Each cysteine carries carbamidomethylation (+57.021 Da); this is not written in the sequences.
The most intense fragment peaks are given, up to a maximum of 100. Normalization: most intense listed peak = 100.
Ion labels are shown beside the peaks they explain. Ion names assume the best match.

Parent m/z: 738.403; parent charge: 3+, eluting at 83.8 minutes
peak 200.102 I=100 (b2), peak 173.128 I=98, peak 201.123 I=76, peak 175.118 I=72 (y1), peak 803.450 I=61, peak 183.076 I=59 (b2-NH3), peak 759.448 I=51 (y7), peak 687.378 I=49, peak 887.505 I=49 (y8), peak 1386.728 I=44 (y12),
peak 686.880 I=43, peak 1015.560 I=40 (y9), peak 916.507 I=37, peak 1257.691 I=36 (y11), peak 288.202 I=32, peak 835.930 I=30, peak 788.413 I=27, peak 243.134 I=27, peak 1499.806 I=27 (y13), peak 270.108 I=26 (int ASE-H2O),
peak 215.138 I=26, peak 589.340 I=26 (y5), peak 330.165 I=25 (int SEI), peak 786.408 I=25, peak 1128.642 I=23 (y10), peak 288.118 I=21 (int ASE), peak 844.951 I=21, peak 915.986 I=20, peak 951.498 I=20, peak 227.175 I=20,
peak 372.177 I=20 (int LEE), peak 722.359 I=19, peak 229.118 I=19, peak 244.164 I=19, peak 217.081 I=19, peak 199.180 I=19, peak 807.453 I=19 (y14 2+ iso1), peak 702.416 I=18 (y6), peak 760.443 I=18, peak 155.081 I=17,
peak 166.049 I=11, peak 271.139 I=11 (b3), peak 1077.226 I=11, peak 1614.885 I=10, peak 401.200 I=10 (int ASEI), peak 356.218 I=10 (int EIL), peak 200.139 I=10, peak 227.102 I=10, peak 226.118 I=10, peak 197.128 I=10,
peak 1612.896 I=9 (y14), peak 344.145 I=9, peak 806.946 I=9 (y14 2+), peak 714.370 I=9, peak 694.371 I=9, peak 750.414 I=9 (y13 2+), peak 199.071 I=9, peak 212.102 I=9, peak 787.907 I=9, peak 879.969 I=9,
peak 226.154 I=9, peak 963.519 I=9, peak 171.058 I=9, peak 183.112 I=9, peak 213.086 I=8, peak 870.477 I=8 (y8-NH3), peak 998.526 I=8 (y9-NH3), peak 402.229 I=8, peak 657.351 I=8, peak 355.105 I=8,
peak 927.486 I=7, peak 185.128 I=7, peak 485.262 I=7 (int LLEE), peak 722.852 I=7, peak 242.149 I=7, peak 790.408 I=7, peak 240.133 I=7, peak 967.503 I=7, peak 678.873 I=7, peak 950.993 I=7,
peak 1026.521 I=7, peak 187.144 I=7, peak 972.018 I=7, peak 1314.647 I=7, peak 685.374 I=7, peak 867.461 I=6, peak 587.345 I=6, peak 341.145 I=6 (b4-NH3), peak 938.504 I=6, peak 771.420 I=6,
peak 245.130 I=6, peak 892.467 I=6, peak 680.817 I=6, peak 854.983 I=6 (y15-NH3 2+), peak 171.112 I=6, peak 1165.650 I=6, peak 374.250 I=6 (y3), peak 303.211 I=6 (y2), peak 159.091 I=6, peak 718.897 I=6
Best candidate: AQASEILLEELQQGLSQAKR with an M+1 precursor
Est. probability: 90%
Mods: none
Formula: C94H162N28O33
Bond coverage: 15 of 19
Species: Homo sapiens

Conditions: The sample derives from Homo sapiens. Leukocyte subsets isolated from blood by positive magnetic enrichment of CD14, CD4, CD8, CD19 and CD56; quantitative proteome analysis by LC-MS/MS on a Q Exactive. Recorded for this sample: clinical group: rheumatoid arthritis; material: CD14+ monocytes; method: LC-MS/MS Q Exactive. The proteins underwent trypsin digestion. Method used for fragmentation: HCD.